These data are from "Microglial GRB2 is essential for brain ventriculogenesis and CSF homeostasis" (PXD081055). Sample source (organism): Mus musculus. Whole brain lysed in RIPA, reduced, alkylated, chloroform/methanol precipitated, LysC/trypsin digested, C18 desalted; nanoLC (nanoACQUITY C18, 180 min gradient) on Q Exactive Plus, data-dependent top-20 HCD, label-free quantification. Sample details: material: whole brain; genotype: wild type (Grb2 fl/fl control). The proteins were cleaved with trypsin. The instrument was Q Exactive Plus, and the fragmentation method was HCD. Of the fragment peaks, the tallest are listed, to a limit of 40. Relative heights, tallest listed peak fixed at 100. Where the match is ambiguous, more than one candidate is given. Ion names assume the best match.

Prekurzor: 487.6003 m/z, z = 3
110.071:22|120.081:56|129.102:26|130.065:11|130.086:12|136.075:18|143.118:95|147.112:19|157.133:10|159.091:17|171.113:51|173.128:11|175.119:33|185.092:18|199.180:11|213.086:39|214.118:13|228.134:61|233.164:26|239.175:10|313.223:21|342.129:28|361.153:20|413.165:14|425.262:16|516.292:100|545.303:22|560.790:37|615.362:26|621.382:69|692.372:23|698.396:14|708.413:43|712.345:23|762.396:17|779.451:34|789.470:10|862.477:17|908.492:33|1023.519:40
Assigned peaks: y1 +R at 175.119; y3 +HL at 425.262; y5 +PV at 621.382; y6 +S at 708.413; y7 +A at 779.451; y8 +E at 908.492; y9 +D at 1023.519; y10 2+ +P at 560.790; b2 +GL at 171.113; b3 +G at 228.134; a2 at 143.118; internal SP at 185.092; internal PD at 213.086; internal PDE at 342.129; internal PDEA at 413.165; H immonium at 110.071
Ranking:
1) GLGLPDEASPVHLR (0.99)
PTMs: none
Theoretical neutral mass: 1459.7783 Da
Mass error: +0.5 ppm
Matched intensity: 54%
Protein: Phospholipid phosphatase-related protein type 3 (Plppr3, Q7TPB0)